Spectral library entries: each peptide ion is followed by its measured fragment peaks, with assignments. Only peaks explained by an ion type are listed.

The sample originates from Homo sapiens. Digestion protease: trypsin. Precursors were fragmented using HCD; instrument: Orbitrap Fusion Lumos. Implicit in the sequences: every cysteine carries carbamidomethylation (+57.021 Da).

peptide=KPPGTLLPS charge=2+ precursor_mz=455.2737
84.08 2 Imm-K-NH3
86.10 13 Imm-L/I
185.09 4 y2-H2O
203.10 100 y2
226.16 3 b2
238.12 1 internal PGT-H2O
256.13 2 internal PGT
316.19 2 y3
353.18 3 internal PPGT
369.21 4 internal PGTL
466.27 7 internal PPGTL
481.28 2 b5
482.30 4 internal PGTLL
576.35 2 b6-H2O
579.35 20 internal PPGTLL
594.36 11 b6
679.45 6 a7
689.44 5 b7-H2O
707.45 33 b7
Match confidence: 0.98

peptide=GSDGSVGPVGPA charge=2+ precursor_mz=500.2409
145.06 11 b2
187.11 100 y2
226.12 7 y3-H2O
242.08 12 b3-H2O
244.13 81 y3
254.15 17 internal VGP
260.09 10 b3
311.17 10 internal GPVG
386.13 11 b5-H2O
440.25 18 y5
485.20 11 b6-H2O
497.27 47 y6
542.22 9 b7-H2O
Match confidence: 0.99

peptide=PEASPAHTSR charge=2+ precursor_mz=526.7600
110.07 6 Imm-H
175.12 4 y1
199.11 50 a2
227.10 59 b2
262.15 5 y2
298.14 30 b3
334.68 16 y6 2+
357.18 6 a4
363.20 6 y3
367.16 9 b4-H2O
378.19 8 y7 2+
385.17 14 b4
404.71 4 y8-H2O 2+
413.71 8 y8 2+
469.23 7 y9-H2O 2+
478.23 6 y9 2+
483.23 4 y4-NH3
500.26 11 y4
517.75 9 parent-H2O 2+
571.30 5 y5
668.35 100 y6
755.38 37 y7
826.41 93 y8
937.45 5 y9-H2O
955.46 38 y9
Match confidence: 0.99

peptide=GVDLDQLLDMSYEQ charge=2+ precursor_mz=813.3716
102.06 12 Imm-E
129.10 21 a2
130.05 49 y1-NH3
136.08 47 Imm-Y
147.08 100 y1
201.12 16 internal DL-CO
223.11 16 internal SY-CO
229.12 15 internal DL
244.09 12 internal DQ
251.10 15 internal SY
258.11 83 y2-H2O
272.12 26 b3
276.12 31 y2
293.11 18 internal YE
344.14 11 internal DLD
357.18 20 internal LDQ
380.15 17 internal SYE
385.21 12 b4
439.18 11 y3
470.26 13 internal LDQL
500.24 10 b5
526.22 10 y4
628.30 10 b6
741.38 20 b7
854.46 12 b8
Match confidence: 0.99